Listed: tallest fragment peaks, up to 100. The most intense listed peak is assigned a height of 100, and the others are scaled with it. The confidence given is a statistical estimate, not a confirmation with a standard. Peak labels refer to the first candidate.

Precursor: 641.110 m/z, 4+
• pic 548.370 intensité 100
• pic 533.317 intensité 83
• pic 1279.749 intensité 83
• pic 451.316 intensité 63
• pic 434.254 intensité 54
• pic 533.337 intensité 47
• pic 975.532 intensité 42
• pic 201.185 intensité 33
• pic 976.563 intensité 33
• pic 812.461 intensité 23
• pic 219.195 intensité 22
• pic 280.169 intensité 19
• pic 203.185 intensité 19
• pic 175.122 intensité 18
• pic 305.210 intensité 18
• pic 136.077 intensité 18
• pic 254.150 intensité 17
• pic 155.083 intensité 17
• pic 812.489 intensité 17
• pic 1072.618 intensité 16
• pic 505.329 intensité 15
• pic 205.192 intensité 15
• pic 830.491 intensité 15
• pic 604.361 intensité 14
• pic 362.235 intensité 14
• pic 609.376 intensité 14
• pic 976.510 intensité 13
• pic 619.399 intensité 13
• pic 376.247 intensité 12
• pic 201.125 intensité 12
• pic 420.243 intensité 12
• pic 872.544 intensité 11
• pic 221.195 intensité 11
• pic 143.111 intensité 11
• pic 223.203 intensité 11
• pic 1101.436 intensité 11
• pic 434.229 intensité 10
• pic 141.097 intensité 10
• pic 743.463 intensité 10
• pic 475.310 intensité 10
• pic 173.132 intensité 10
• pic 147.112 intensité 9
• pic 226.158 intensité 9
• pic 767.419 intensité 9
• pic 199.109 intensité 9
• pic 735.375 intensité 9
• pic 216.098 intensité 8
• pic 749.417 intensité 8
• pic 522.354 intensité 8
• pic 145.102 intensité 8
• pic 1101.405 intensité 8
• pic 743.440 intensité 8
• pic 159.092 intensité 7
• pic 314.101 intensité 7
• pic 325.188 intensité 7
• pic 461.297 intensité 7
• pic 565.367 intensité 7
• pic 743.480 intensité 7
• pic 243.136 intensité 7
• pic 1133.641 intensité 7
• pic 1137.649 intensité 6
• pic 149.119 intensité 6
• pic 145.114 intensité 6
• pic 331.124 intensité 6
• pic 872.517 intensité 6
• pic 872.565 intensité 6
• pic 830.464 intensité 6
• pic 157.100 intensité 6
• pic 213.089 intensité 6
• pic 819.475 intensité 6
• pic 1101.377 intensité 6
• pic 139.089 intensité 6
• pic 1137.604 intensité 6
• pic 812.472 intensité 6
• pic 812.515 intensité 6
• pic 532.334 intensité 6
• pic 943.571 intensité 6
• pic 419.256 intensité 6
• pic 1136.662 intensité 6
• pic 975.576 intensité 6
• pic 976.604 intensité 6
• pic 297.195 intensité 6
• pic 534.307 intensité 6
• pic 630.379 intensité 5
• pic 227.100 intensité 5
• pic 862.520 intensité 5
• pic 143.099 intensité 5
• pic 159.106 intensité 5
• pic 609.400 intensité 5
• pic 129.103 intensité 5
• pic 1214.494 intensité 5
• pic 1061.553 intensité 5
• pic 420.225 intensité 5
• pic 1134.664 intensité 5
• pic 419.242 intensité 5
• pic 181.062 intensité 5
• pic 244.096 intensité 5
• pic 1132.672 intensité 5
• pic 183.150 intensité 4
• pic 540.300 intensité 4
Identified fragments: 254.150 -> internal PGV, 305.210 -> cleaved tag, 325.188 -> internal PGVA, 331.124 -> internal SQD, 434.254 -> b1, 451.316 -> y1, 505.329 -> a2, 533.317 -> b2, 540.300 -> internal PISLE, 548.370 -> y2, 619.399 -> y3, 630.379 -> b3, 743.463 -> b4, 812.489 -> b5-H2O, 830.491 -> b5, 872.544 -> y6, 943.571 -> b6, 1072.618 -> b7
Top hit: [+304.2054]-EVPISLEVSQDSTPGVAPK[+304.2054] [firm]
Mods: an iTRAQ 8-plex tag on the N-terminus and an iTRAQ 8-plex tag on K19; Theoretical neutral mass: 2560.4210 Da; Intensity explained: 34%; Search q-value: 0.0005; Protein: IF rod domain-containing protein (SYNM, A0ABI7WH75); Measured neutral mass: 2560.411 Da

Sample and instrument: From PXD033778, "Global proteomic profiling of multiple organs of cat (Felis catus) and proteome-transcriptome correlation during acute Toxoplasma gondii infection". Sampled organism(s): Felis catus. Sample details: time: 7 days post-infection. Peptides were generated by digestion with trypsin. Tandem mass spectra were obtained on TripleTOF 5600.